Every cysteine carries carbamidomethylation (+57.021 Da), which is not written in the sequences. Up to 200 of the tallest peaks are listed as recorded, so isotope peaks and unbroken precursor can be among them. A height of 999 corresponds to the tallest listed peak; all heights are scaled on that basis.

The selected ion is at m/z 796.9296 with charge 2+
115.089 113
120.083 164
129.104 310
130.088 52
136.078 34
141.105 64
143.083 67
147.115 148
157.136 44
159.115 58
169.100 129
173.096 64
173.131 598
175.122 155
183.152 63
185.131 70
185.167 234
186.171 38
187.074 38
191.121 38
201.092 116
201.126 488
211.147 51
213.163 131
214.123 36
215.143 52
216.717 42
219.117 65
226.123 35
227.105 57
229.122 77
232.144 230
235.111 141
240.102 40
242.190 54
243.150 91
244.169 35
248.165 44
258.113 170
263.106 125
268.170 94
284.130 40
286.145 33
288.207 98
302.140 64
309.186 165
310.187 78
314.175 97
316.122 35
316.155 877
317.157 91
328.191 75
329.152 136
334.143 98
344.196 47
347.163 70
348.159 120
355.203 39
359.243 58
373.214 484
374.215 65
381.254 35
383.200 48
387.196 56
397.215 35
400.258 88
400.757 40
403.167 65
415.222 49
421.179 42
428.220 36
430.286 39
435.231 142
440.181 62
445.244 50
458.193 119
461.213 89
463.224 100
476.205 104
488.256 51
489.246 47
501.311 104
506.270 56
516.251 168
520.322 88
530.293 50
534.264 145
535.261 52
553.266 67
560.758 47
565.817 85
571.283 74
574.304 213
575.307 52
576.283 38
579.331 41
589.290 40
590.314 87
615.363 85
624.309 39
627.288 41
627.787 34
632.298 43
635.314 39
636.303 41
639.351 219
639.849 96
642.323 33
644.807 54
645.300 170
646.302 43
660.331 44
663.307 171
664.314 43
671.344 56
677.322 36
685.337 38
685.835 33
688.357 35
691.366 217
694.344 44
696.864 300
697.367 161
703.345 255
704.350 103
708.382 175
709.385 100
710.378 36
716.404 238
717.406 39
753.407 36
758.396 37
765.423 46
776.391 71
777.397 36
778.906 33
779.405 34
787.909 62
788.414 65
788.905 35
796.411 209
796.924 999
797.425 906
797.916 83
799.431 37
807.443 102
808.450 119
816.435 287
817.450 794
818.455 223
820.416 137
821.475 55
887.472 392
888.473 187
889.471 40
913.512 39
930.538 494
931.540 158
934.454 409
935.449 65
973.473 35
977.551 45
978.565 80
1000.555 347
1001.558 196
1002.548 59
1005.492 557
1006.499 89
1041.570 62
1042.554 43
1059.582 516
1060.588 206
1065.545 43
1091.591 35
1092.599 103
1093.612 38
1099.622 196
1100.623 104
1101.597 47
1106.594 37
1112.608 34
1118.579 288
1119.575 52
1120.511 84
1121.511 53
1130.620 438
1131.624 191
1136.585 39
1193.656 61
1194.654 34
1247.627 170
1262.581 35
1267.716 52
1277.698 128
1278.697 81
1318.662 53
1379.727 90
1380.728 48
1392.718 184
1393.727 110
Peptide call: SLDFAEITTNKPEK
Est. probability: 90%
Calculated mass: 1591.8094 Da | Mass error: +22.1 ppm | Source protein: Large ribosomal subunit protein uL2 (rplB, A0A1D2JV97) | Residues: 18-31 | Stretches of unproven order: T9-N10, P12-E13
Assigned peaks: 120.083 imm(F), 129.104 y1-18, 130.088 y1-17, 147.115 y1, 173.131 a2, 191.121 int. FA-28, 201.126 b2, 215.143 int. IT, 219.117 int. FA, 227.105 int. PE, 229.122 int. LD, 235.111 int. DF-28, 243.150 int. NK, 263.106 int. DF, 314.175 int. AEI, 316.155 b3, 317.157 b3 isotope, 334.143 int. DFA, 344.196 int. TNK, 348.159 int. FAE, 355.203 y3-18, 373.214 y3, 374.215 y3 isotope, 415.222 int. AEIT, 435.231 a4, 445.244 int. TTNK, 463.224 b4, 501.311 y4, 506.270 a5, 516.251 b5-18, 530.293 y9^2, 534.264 b5, 565.817 y10^2, 635.314 a6, 639.351 y11^2, 639.849 y11^2 isotope, 645.300 b6-18, 646.302 b6-18 isotope, 663.307 b6, 664.314 b6 isotope, 696.864 y12^2, 697.367 y12^2 isotope, 716.404 y6, 717.406 y6 isotope, 753.407 y13^2, 776.391 b7, 777.397 b7 isotope, 788.414 parent-17^2, 796.924 parent^2, 797.425 parent^2 isotope, 817.450 y7, 818.455 y7 isotope, 913.512 y8-17, 930.538 y8, 931.540 y8 isotope, 1041.570 y9-18, 1042.554 y9-17, 1059.582 y9, 1060.588 y9 isotope, 1112.608 y10-18, 1130.620 y10, 1131.624 y10 isotope, 1277.698 y11, 1278.697 y11 isotope, 1392.718 y12, 1393.727 y12 isotope

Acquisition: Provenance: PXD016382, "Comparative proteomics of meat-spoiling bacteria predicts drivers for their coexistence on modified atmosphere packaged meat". Sample details: material: bacterial cells; medium: meat simulation medium; time: exponential growth phase. Digest: trypsin. MS2 spectra: HCD, acquired on Q Exactive HF-X.